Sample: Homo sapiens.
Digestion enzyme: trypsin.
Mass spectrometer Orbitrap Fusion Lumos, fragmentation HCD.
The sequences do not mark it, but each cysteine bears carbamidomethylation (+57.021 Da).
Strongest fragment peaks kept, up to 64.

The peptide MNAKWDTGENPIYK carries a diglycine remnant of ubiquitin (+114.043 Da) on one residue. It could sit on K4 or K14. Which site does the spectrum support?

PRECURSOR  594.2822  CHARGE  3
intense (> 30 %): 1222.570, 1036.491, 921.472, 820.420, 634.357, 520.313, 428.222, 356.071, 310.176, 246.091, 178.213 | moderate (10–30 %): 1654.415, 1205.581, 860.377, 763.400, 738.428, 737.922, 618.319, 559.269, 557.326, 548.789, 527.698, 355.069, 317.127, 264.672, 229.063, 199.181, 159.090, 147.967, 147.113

MNAK(+114.04)WDTGENPIYK, with K4 as the site. Looking at y7 at 820.420, y9 at 1036.491 and y10 at 1222.570, the match is with K4, not with K14.

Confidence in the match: confident
Assigned peaks: 147.113 -> y1, 159.090 -> imm(W), 229.063 -> b2-NH3, 246.091 -> b2, 310.176 -> y2, 317.127 -> b3, 428.222 -> NAK(+114.04) internal, 520.313 -> y4, 559.269 -> b4, 634.357 -> y5, 763.400 -> y6, 820.420 -> y7, 860.377 -> b6, 921.472 -> y8, 1036.491 -> y9, 1222.570 -> y10